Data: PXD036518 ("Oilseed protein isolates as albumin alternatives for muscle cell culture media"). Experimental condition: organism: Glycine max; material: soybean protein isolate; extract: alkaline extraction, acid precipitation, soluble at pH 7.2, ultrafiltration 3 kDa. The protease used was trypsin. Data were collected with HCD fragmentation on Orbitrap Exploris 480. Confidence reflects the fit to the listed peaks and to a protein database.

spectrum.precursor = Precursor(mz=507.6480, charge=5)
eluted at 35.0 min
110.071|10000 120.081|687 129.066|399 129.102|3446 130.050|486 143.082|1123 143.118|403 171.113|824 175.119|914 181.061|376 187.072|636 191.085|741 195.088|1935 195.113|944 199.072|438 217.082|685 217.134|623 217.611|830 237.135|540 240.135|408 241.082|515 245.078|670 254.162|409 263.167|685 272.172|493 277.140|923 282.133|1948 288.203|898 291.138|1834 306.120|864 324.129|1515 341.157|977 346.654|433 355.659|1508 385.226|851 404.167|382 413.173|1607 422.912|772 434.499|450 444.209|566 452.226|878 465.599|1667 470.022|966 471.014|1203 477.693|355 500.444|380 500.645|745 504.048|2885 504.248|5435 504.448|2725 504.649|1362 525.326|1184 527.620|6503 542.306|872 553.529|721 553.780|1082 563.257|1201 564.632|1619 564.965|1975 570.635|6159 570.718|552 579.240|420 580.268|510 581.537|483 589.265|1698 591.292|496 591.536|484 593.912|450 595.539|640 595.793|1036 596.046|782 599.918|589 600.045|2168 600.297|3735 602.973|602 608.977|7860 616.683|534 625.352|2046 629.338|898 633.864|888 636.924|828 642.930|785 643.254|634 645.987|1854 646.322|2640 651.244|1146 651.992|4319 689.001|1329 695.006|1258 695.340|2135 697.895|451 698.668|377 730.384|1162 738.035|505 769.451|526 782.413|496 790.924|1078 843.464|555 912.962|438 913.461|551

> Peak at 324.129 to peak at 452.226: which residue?
The residue mass of lysine (K) is 128.095, which matches the gap of 128.097.

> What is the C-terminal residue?
Arginine, i.e. R.

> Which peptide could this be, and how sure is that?
HGEKEEDEGEQPRPFPFPRPR 0.99

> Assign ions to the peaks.
y1 +R at 175.119, y2 +P at 272.172, y4 +PR at 525.326, y4²⁺ at 263.167, y6 +PF at 769.451, y6²⁺ at 385.226, y10²⁺ at 633.864, y10³⁺ at 422.912, y11²⁺ +Q at 697.895, y11³⁺ at 465.599, y13²⁺ +GE at 790.924, y13³⁺ at 527.620, y14³⁺ +E at 570.635, y15²⁺ +D at 912.962, y15³⁺ at 608.977, y16³⁺ +E at 651.992, y17³⁺ +E at 695.006, b2 +HG at 195.088, b3 +E at 324.129, b4 +K at 452.226, b5²⁺ +E at 291.138, b6²⁺ +E at 355.659, b7²⁺ +D at 413.173, b8²⁺ +E at 477.693, b15³⁺ at 589.265, y2-H2O at 254.162, y10-NH3²⁺ at 625.352, y13-NH3²⁺ at 782.413, b3-H2O at 306.120, b4-H2O²⁺ at 217.611, b5-H2O at 563.257, b5-H2O²⁺ at 282.133, b6-H2O²⁺ at 346.654, b7-H2O²⁺ at 404.167, prec-H2O⁵⁺ at 504.048, prec-NH3⁵⁺ at 504.248, int GE at 187.072, int ED-CO at 217.082, int ED at 245.078, int GEKE at 444.209, imm. H at 110.071, imm. F at 120.081, prec-NH3⁵⁺ M+1 at 504.448, prec-NH3⁵⁺ M+2 at 504.649, y17³⁺ M+1 at 695.340, y15²⁺ M+1 at 913.461